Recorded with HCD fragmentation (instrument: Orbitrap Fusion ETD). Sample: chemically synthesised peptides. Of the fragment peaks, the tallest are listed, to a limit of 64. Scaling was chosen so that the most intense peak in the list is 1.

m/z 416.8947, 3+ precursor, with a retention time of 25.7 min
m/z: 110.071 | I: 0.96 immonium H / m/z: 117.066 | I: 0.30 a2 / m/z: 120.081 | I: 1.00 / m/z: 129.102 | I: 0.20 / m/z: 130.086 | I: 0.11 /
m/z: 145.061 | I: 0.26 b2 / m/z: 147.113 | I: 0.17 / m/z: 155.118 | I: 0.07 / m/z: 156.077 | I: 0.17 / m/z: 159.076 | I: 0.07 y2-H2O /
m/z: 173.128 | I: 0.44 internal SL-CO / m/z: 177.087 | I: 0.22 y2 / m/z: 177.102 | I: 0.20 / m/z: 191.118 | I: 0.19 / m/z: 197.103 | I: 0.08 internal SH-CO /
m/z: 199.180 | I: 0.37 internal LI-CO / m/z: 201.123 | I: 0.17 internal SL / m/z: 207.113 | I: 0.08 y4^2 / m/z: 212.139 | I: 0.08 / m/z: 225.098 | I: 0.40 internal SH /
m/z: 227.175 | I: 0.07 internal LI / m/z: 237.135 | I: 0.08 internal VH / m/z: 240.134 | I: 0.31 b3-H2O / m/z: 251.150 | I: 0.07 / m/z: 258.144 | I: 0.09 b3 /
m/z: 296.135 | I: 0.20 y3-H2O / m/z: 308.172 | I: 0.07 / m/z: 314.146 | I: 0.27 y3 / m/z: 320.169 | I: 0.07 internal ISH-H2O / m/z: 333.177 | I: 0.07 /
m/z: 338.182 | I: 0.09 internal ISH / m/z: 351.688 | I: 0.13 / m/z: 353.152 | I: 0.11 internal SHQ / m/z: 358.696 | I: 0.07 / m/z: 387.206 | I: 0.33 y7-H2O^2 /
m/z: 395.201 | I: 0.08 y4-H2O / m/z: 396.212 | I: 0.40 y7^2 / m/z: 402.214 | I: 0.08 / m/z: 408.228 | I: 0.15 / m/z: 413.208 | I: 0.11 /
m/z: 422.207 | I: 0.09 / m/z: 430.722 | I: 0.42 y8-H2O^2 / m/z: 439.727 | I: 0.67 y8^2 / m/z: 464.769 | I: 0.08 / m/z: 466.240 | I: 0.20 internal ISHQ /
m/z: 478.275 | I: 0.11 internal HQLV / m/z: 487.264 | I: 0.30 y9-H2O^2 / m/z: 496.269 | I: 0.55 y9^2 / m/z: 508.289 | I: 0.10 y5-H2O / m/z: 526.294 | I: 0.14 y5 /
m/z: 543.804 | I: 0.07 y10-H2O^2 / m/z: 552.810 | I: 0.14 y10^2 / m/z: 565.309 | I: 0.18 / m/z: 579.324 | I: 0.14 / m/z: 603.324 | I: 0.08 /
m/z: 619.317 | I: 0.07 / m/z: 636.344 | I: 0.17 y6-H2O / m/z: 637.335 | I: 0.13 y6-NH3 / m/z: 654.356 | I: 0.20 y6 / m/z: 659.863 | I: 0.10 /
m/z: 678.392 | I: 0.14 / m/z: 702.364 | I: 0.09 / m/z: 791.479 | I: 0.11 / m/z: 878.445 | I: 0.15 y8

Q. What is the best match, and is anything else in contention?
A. GSLISHQLVHTG
Chance of being right: 99%

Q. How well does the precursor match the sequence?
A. Calculated m/z 416.8947 implies an error of 0.0 ppm.

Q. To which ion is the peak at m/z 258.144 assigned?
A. Peak m/z 258.144 -> b3: the first 3 residues (GSL), charge 1+.